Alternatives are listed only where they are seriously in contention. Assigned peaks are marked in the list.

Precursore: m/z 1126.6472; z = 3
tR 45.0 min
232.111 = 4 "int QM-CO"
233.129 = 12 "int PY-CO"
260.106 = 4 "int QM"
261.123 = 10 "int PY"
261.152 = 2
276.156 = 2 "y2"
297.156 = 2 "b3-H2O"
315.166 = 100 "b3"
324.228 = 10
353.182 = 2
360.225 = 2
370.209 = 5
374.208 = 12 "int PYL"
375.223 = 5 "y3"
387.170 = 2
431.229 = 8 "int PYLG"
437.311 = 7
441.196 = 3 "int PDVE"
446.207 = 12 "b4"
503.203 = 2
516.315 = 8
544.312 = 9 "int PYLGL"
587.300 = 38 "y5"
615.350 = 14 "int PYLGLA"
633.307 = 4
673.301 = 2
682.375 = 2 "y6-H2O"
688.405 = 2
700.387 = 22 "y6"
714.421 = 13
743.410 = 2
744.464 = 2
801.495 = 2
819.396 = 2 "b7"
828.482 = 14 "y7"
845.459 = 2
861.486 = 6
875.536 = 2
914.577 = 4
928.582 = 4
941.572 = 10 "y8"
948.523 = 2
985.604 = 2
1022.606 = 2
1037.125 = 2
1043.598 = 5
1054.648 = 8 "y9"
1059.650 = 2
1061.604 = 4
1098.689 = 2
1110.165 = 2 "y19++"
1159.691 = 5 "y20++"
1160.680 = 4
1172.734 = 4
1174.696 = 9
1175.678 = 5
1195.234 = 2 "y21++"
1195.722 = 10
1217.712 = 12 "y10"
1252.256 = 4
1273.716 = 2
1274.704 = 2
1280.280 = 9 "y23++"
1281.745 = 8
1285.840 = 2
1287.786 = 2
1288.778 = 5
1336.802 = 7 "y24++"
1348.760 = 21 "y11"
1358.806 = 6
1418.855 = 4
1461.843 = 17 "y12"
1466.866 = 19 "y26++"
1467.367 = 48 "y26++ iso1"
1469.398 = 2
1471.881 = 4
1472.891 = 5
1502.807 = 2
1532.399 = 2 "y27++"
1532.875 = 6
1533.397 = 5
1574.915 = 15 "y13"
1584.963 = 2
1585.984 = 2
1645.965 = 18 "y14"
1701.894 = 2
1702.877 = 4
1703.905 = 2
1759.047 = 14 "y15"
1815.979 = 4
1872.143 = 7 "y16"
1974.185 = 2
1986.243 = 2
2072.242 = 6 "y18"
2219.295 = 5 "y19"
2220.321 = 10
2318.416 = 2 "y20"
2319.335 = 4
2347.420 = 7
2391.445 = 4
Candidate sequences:
- SVQMPYLGLAVFSLLLALIMYLLKLPDVEK: 50%
- SVQMPYLGLAVFSLILALIMYLLKLPDVEK: 50%
Neutral mass: 3376.920 Da

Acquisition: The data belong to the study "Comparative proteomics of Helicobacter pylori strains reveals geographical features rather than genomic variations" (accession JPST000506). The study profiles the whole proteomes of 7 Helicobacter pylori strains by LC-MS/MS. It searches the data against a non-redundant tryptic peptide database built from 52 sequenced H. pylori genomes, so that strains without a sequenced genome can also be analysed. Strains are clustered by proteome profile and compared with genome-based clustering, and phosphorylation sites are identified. Proteolytic enzyme: trypsin.